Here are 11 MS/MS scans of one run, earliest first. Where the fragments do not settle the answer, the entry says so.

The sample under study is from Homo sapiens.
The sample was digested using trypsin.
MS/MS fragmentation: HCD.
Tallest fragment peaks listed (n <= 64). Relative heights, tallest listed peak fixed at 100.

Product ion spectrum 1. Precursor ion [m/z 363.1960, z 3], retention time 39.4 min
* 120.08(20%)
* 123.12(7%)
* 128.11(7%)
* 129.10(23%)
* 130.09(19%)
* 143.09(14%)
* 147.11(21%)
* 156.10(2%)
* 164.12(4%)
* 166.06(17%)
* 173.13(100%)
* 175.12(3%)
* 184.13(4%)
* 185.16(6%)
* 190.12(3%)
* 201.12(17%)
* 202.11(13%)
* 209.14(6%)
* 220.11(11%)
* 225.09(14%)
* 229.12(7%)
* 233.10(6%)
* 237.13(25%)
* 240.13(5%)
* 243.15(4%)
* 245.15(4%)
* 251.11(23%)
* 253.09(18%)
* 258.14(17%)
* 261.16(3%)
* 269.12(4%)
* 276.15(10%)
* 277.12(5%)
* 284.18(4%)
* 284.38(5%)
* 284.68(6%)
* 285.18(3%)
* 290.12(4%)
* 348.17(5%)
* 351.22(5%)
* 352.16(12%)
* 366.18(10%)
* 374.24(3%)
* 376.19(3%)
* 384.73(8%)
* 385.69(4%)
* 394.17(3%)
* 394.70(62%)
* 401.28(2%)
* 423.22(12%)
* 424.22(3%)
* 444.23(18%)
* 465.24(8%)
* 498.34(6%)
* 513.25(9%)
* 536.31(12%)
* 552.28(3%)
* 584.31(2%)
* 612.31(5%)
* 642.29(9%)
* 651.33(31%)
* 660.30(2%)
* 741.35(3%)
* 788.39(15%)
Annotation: 147.11: y1, 276.15: y2, 423.22: y3, 536.31: y4, 651.33: y5, 788.39: y6, 394.70: y6++, 444.23: y7++, 201.12: b2, 552.28: b5, 129.10: y1-H2O, 130.09: y1-NH3, 258.14: y2-H2O, 385.69: y6-H2O++, 173.13: a2, 209.14: internal VH-CO, 229.12: internal DL, 237.13: internal VH, 253.09: internal HD, 261.16: internal LF, 277.12: internal FQ(deam), 352.16: internal VHD, 366.18: internal HDL, 376.19: internal DLF, 465.24: internal LVHD, 513.25: internal HDLF, 120.08: imm(F)
Match: SLVHDLFQ(deam)K
Confidence: 99%
Mods: deamidation on Q8
Precursor mass error: -4.4 ppm
Bond coverage: 7 of 8

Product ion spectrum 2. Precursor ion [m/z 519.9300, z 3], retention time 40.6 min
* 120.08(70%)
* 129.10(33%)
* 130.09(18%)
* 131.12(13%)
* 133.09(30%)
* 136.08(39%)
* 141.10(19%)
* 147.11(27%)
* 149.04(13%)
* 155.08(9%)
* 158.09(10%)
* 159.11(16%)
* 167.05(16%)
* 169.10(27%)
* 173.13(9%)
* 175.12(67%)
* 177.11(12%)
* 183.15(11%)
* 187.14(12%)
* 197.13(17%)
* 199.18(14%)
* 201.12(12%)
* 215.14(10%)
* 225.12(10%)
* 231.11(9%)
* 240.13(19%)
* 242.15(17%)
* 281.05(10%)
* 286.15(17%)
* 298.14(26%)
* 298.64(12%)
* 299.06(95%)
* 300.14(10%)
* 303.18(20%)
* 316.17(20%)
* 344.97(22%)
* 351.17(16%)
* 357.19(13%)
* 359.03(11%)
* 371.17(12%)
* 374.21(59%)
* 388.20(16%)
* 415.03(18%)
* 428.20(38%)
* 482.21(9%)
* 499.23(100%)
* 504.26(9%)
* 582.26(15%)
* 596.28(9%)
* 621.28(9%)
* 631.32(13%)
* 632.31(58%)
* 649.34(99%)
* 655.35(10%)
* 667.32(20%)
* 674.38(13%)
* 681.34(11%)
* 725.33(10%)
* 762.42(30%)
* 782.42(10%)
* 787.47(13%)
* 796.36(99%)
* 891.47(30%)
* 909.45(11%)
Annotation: 175.12: y1, 303.18: y2, 374.21: y3, 649.34: y5, 762.42: y6, 891.47: y7, 169.10: b2, 240.13: b3, 371.17: b4, 499.23: b5, 596.28: b6, 667.32: b7, 796.36: b8, 909.45: b9, 158.09: y1-NH3, 286.15: y2-NH3, 357.19: y3-NH3, 504.26: y4-NH3, 632.31: y5-NH3, 482.21: b5-NH3, 141.10: a2, 242.15: internal IQ, 298.14: internal PAE, 300.14: internal PAM, 428.20: internal PAMQ, 120.08: imm(F)
Match: APAMQPAEIQFAQR
Confidence: 98%
Mods: none
Precursor mass error: -5.6 ppm
Bond coverage: 11 of 13

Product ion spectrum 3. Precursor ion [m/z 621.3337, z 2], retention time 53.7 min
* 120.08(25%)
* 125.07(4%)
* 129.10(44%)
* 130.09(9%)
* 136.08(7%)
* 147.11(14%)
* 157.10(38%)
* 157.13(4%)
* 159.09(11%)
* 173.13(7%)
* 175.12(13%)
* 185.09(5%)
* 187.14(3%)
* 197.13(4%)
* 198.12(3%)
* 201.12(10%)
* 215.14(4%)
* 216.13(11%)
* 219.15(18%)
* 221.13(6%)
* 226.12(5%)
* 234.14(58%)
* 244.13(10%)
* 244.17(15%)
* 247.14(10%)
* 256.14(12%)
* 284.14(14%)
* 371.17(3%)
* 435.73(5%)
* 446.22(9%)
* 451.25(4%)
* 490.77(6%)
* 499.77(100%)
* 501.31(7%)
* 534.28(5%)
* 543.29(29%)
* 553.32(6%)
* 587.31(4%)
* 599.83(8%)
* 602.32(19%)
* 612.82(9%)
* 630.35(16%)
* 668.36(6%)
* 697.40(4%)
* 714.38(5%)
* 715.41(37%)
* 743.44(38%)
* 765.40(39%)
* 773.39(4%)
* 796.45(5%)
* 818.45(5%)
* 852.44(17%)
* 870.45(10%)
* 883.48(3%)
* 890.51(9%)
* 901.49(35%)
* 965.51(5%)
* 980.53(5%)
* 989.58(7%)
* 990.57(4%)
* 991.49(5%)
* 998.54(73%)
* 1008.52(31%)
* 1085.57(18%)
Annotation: 147.11: y1, 234.14: y2, 446.22: y4, 602.32: y5, 715.41: y6, 901.49: y7, 451.25: y7++, 998.54: y8, 499.77: y8++, 1085.57: y9, 543.29: y9++, 157.10: b1, 244.13: b2, 796.45: b6, 1008.52: b8, 130.09: y1-NH3, 697.40: y6-H2O, 883.48: y7-H2O, 980.53: y8-H2O, 490.77: y8-H2O++, 534.28: y9-H2O++, 226.12: b2-H2O, 991.49: b8-NH3, 129.10: a1, 216.13: a2, 612.82: precursor-NH3++, 185.09: internal SP, 256.14: internal PW-CO, 284.14: internal PW, 371.17: internal SPW, 553.32: internal PWIR, 765.40: internal PWIRPD, 159.09: imm(W)
Match: (carb)-LSPWIRPDSK
Confidence: 99%
Mods: carbamylation on the N-terminus
Precursor mass error: -2.9 ppm
Bond coverage: 8 of 9

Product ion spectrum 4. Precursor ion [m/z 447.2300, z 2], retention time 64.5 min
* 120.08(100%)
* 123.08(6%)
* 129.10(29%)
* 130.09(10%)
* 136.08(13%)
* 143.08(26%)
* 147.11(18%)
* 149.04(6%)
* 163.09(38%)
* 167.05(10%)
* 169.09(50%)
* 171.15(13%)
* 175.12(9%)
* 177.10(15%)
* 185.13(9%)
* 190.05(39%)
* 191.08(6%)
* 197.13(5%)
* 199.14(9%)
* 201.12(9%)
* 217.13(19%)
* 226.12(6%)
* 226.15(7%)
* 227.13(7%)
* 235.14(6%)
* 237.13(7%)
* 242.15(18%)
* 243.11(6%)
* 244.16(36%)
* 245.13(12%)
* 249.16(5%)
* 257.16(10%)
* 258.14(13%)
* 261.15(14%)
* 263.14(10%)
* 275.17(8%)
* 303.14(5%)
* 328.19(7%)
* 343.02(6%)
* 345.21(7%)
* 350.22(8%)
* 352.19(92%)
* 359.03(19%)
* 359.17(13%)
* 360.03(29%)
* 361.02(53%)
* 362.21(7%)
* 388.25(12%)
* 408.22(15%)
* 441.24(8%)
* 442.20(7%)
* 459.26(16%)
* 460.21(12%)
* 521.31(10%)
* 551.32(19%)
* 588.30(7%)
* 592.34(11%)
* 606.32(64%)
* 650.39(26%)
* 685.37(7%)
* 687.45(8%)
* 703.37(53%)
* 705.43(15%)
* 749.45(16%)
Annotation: 147.11: y1, 244.16: y2, 345.21: y3, 459.26: y4, 606.32: y5, 703.37: y6, 352.19: y6++, 191.08: b1, 129.10: y1-H2O, 130.09: y1-NH3, 226.15: y2-H2O, 328.19: y3-NH3, 441.24: y4-H2O, 685.37: y6-H2O, 163.09: a1, 359.17: internal PFN, 120.08: imm(F)
Match: (carb)-FPFNTPK
Confidence: 99%
Mods: carbamylation on the N-terminus
Precursor mass error: +1.3 ppm
Bond coverage: 6 of 6

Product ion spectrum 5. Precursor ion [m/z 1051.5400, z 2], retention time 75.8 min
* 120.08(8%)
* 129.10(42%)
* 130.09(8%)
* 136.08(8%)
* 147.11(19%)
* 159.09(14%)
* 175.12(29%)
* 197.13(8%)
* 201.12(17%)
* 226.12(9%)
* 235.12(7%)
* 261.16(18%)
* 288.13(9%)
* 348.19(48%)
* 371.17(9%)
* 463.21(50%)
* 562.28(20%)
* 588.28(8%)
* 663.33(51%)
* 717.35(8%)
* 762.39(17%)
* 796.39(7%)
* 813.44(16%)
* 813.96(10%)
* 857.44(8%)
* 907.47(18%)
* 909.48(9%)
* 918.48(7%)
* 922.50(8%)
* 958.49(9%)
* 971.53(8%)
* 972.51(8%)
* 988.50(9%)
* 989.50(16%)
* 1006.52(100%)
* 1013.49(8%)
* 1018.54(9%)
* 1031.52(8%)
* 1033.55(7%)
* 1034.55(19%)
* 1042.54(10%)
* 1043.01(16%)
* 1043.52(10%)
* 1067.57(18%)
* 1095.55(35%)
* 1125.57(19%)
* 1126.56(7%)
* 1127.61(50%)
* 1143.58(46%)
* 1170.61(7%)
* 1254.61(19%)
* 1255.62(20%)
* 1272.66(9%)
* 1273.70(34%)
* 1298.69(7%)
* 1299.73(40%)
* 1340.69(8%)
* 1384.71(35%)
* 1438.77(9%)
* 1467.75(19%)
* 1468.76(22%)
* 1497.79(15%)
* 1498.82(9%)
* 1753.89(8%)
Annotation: 147.11: y1, 261.16: y2, 348.19: y3, 463.21: y4, 562.28: y5, 663.33: y6, 762.39: y7, 909.48: y8, 1006.52: y9, 1143.58: y10, 1384.71: y12, 1497.79: y13, 813.44: y14++, 907.47: y16++, 288.13: b2, 717.35: b6, 958.49: b8, 1095.55: b9, 1753.89: b15, 129.10: y1-H2O, 130.09: y1-NH3, 988.50: y9-H2O, 989.50: y9-NH3, 1125.57: y10-H2O, 1126.56: y10-NH3, 1254.61: y11-NH3, 371.17: b3-H2O, 1067.57: a9, 1042.54: precursor-NH3++, 201.12: internal VT, 235.12: internal HP, 120.08: imm(F), 159.09: imm(W), 1255.62: y11-NH3 isotope
Match: WTTSQLLQHPFVTVDSNK picked at isotope +1
Confidence: 90%
Mods: none
Bond coverage: 14 of 17

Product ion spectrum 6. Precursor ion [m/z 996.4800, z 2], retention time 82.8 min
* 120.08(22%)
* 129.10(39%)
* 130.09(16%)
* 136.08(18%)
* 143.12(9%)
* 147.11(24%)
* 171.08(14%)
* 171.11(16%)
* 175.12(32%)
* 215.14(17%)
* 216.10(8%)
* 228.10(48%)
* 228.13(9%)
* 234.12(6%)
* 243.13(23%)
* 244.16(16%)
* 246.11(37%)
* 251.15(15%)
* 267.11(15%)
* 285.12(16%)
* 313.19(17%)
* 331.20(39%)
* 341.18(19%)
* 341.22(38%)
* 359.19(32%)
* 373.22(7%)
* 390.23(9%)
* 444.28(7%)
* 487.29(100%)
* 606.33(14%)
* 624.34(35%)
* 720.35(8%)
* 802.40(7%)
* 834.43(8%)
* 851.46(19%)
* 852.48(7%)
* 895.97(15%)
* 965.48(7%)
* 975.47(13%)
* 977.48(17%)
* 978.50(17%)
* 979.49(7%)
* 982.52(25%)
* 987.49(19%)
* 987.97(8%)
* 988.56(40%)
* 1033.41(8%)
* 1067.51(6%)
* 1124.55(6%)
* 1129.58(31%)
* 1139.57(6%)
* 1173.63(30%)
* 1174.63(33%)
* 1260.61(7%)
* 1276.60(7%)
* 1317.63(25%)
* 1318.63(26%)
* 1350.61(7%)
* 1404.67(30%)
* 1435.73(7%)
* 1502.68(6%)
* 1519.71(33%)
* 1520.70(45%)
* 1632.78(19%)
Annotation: 147.11: y1, 390.23: y4, 487.29: y5, 624.34: y6, 851.46: y8, 982.52: y9, 1129.58: y10, 1260.61: y11, 1317.63: y12, 1404.67: y13, 1519.71: y14, 1632.78: y15, 246.11: b3, 359.19: b4, 129.10: y1-H2O, 130.09: y1-NH3, 606.33: y6-H2O, 965.48: y9-NH3, 1502.68: y14-NH3, 171.08: b2-H2O, 228.10: b3-H2O, 341.18: b4-H2O, 1350.61: b13-NH3, 331.20: a4, 987.49: precursor-NH3++, 143.12: internal GL-CO, 171.11: internal GL, 228.13: internal NI, 251.15: internal IH, 120.08: imm(F), 1318.63: y12 isotope
Match: STGLLDSGMFMNIHPSGVK picked at isotope +1
Confidence: 90%
Mods: none
Bond coverage: 13 of 18

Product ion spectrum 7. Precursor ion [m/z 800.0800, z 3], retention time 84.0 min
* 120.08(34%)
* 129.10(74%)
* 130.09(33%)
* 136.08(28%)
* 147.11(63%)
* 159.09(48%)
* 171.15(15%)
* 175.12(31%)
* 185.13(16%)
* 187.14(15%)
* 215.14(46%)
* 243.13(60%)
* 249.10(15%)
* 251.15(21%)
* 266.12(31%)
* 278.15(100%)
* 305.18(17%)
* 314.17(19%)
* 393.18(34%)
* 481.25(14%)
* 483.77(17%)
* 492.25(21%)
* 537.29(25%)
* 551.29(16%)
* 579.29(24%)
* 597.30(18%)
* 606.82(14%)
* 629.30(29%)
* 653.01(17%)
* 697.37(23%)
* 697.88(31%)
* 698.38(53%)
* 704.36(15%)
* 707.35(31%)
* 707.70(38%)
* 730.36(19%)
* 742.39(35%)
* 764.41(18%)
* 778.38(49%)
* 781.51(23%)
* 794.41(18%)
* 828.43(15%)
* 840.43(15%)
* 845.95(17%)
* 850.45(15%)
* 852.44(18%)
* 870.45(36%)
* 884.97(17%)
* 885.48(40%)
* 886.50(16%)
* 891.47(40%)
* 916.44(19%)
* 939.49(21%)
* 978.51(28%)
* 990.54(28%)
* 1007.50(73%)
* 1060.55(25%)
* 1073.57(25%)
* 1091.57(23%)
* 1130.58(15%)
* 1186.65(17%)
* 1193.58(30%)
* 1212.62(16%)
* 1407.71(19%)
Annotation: 147.11: y1, 278.15: y2, 393.18: y3, 492.25: y4, 629.30: y5, 742.39: y6, 870.45: y7, 1007.50: y8, 1193.58: y9, 597.30: y9++, 1407.71: y11, 704.36: y11++, 845.95: y14++, 978.51: y16++, 243.13: b2, 314.17: b3, 579.29: b5, 707.35: b6, 778.38: b7, 891.47: b8, 990.54: b9, 1091.57: b10, 764.41: b13++, 828.43: b14++, 884.97: b15++, 1060.55: b18++, 129.10: y1-H2O, 130.09: y1-NH3, 852.44: y7-H2O, 1073.57: b10-H2O, 537.29: b10-H2O++, 1186.65: b11-H2O, 215.14: a2, 551.29: a5, 185.13: internal AL, 251.15: internal LH, 266.12: internal QH, 159.09: imm(W)
Match: LEAQHQALVTLWHQLHVDMK picked at isotope +1
Confidence: 90%
Mods: none
Bond coverage: 18 of 19

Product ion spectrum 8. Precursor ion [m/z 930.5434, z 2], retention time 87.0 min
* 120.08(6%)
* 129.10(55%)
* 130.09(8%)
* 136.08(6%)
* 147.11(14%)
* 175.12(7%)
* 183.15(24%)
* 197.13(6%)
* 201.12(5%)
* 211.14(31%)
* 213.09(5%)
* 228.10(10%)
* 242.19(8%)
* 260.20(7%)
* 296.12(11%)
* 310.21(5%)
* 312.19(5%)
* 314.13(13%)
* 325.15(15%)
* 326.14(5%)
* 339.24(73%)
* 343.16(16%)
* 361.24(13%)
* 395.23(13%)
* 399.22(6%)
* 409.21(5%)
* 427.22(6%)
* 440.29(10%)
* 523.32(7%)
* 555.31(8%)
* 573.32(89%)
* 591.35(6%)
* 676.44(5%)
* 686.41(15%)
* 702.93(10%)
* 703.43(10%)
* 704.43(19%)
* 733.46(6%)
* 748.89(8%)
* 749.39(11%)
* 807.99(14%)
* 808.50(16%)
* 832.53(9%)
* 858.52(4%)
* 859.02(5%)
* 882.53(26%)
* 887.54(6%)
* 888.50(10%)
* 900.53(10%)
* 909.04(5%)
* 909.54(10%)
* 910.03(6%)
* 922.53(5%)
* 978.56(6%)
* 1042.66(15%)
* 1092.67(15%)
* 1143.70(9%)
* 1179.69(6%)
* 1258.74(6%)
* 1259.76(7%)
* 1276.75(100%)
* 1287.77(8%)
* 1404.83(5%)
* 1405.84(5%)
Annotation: 147.11: y1, 260.20: y2, 361.24: y3, 573.32: y5, 686.41: y6, 882.53: y8, 1092.67: y10, 1179.69: y11, 1276.75: y12, 1404.83: y13, 702.93: y13++, 807.99: y15++, 858.52: y16++, 343.16: b3, 978.56: b9, 1287.77: b12, 129.10: y1-H2O, 130.09: y1-NH3, 242.19: y2-H2O, 555.31: y5-H2O, 1258.74: y12-H2O, 228.10: b2-H2O, 325.15: b3-H2O, 183.15: internal PL-CO, 197.13: internal PV, 211.14: internal PL, 213.09: internal PD, 296.12: internal PDT-H2O, 310.21: internal LPV, 312.19: internal TPL, 314.13: internal PDT, 339.24: internal PLK, 395.23: internal PSPL, 427.22: internal IPDT, 440.29: internal TPLK, 523.32: internal PLKPS, 703.43: y13++ isotope, 808.50: y15++ isotope, 859.02: y16++ isotope, 1405.84: y13 isotope
Match: (carb)-TTPLKPSPLPVIPDTIK
Confidence: 99%
Mods: carbamylation on the N-terminus
Precursor mass error: -2.4 ppm
Bond coverage: 13 of 16

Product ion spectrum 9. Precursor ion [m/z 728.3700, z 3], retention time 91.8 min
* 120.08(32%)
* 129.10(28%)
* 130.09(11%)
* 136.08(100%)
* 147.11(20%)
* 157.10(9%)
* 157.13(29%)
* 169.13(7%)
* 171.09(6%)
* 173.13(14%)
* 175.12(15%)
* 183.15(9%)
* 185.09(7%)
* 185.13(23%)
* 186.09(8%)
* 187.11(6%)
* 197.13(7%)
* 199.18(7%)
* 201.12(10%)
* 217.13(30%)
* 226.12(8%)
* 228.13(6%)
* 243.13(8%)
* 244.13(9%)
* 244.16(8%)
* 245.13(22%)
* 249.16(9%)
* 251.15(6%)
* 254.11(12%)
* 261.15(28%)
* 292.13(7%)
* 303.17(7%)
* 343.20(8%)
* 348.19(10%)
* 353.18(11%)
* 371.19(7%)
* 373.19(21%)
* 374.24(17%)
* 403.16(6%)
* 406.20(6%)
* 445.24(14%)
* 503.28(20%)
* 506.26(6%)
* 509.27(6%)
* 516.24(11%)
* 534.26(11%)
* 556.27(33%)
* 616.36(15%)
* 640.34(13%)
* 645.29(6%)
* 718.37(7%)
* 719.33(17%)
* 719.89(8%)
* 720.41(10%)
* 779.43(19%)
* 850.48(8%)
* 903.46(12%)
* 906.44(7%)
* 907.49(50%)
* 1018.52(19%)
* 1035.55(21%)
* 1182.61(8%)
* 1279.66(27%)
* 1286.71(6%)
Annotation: 147.11: y1, 261.15: y2, 374.24: y3, 503.28: y4, 616.36: y5, 779.43: y6, 907.49: y8, 1035.55: y9, 1182.61: y10, 1279.66: y11, 640.34: y11++, 185.13: b2, 348.19: b3, 445.24: b4, 718.37: b7, 129.10: y1-H2O, 130.09: y1-NH3, 244.13: y2-NH3, 1018.52: y9-NH3, 509.27: y9-H2O++, 157.13: a2, 157.10: internal VG, 185.09: internal PS, 186.09: internal QG, 187.11: internal SV, 217.13: internal PF-CO, 228.13: internal IN, 243.13: internal LE, 245.13: internal PF, 292.13: internal GAY, 371.19: internal PSSV, 373.19: internal PFQ, 406.20: internal YLE, 120.08: imm(F), 136.08: imm(Y)
Match: ALYPSSVGQ(deam)PFQGAYLEINK
Confidence: 90%
Other contenders: ALYPSSVGQPFQGAYLEINK picked at isotope +1 - 5%
Either deamidation, or the instrument picked a heavier isotope.
Mods: deamidation on Q9
Precursor mass error: -3.0 ppm
Bond coverage: 14 of 19

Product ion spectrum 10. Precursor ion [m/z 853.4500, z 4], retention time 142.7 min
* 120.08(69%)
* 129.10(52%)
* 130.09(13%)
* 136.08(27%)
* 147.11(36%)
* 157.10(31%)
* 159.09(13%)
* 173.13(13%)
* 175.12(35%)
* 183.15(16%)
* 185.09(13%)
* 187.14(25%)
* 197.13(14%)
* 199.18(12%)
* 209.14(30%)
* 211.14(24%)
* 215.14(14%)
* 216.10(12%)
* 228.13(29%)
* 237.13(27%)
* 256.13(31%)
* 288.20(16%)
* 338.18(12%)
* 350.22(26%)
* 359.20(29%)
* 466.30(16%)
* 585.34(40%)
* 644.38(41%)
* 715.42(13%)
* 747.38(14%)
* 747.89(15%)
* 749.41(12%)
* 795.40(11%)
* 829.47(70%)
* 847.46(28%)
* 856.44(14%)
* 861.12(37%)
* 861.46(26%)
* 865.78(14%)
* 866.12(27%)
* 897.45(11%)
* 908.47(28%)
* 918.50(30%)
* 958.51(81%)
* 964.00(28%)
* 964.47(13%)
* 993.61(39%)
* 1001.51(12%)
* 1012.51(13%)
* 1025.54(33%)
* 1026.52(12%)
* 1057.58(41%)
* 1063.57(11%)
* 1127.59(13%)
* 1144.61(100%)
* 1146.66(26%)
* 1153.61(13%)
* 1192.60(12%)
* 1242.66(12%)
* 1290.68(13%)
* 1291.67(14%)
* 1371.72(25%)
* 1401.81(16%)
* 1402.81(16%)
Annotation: 175.12: y1, 288.20: y2, 644.38: y5, 715.42: y6, 829.47: y7, 958.51: y8, 1057.58: y9, 1144.61: y10, 1371.72: y12, 237.13: b2, 350.22: b3, 1025.54: b9, 747.38: b13++, 856.44: b15++, 964.00: b17++, 1291.67: b23++, 861.46: b23+++, 1127.59: y10-NH3, 209.14: a2, 216.10: internal SQ, 228.13: internal IN, 120.08: imm(F), 159.09: imm(W), 747.89: b13++ isotope
Match: HVILGTQ(deam)QFKPNEFASQINLSVENAWGILR
Confidence: 50%
Other contenders: HVILGTQQ(deam)FKPNEFASQINLSVENAWGILR - 45%
Localization is not certain.

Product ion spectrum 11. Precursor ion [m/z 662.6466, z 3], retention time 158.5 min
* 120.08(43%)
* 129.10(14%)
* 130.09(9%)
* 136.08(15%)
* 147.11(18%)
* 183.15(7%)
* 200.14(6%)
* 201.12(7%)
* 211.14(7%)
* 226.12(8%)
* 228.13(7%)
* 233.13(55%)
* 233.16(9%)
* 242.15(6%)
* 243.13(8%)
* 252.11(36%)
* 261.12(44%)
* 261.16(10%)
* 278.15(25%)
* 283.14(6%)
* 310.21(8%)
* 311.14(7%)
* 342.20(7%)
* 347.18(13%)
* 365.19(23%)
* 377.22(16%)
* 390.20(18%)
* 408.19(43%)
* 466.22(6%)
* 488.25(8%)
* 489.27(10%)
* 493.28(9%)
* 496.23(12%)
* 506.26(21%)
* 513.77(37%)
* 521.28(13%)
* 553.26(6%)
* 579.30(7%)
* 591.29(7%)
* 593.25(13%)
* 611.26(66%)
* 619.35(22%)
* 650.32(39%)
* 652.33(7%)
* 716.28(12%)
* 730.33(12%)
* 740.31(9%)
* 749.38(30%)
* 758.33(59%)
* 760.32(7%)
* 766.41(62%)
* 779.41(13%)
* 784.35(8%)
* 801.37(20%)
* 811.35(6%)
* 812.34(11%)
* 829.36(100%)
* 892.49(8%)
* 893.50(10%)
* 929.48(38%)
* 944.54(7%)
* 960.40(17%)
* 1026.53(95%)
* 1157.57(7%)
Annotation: 147.11: y1, 278.15: y2, 377.22: y3, 506.26: y4, 619.35: y5, 766.41: y6, 929.48: y7, 1026.53: y8, 513.77: y8++, 1157.57: y9, 252.11: b2, 365.19: b3, 496.23: b4, 611.26: b5, 758.33: b6, 829.36: b7, 960.40: b8, 129.10: y1-H2O, 130.09: y1-NH3, 261.12: y2-NH3, 488.25: y4-H2O, 749.38: y6-NH3, 347.18: b3-H2O, 593.25: b5-H2O, 740.31: b6-H2O, 811.35: b7-H2O, 812.34: b7-NH3, 730.33: a6, 801.37: a7, 200.14: internal NI-CO, 228.13: internal NI, 233.16: internal FI-CO, 243.13: internal IQ(deam), 261.16: internal FI, 283.14: internal YF-CO, 311.14: internal YF, 342.20: internal IQ(deam)V, 390.20: internal FIQ(deam), 408.19: internal PYF, 489.27: internal FIQ(deam)V, 521.28: internal PYFI, 553.26: internal YFIQ(deam), 650.32: internal PYFIQ(deam), 120.08: imm(F), 136.08: imm(Y)
Match: HNIMDFAMPYFIQ(deam)VMK
Confidence: 99%
Mods: deamidation on Q13
Precursor mass error: -3.5 ppm
Bond coverage: 14 of 15